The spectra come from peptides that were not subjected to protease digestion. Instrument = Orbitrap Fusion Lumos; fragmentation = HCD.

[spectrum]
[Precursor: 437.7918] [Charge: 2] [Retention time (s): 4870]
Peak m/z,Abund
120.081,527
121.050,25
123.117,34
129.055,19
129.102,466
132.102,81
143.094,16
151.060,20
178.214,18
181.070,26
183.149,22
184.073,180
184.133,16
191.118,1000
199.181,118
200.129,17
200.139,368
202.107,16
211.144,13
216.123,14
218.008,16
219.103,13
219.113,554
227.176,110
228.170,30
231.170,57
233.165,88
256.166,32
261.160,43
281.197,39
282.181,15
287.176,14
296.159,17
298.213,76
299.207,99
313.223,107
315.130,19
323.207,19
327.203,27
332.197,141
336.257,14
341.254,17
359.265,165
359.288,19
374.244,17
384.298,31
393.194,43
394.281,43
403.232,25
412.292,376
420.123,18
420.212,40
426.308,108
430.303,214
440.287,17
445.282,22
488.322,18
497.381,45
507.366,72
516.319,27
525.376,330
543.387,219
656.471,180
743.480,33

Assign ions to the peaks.
132.102 → y1 +I
231.170 → y2 +V
359.265 → y3 +K
430.303 → y4 +A
543.387 → y5 +L
656.471 → y6 +L
219.113 → b2 +AF
332.197 → b3 +L
445.282 → b4 +L
516.319 → b5 +A
743.480 → b7 +KV
341.254 → y3-H2O
412.292 → y4-H2O
191.118 → a2
488.322 → a5
199.181 → int(LL-CO)
200.139 → int(AK)
227.176 → int(LL)
228.170 → int(KV)
233.165 → int(FL-CO)
261.160 → int(FL)
298.213 → int(LLA)
299.207 → int(AKV)
313.223 → int(LAK)
374.244 → int(FLL)
426.308 → int(LLAK)
120.081 → F immonium

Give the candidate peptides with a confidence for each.
AFLLAKVI (confidence 99%)

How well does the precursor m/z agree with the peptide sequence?
Expected m/z 437.7917; deviation +0.3 ppm.

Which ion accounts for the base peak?
m/z 191.118, ion a2, the first 2 residues (AF), charge 1+, minus CO.

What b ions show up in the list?
b2, b3, b4, b5 and b7.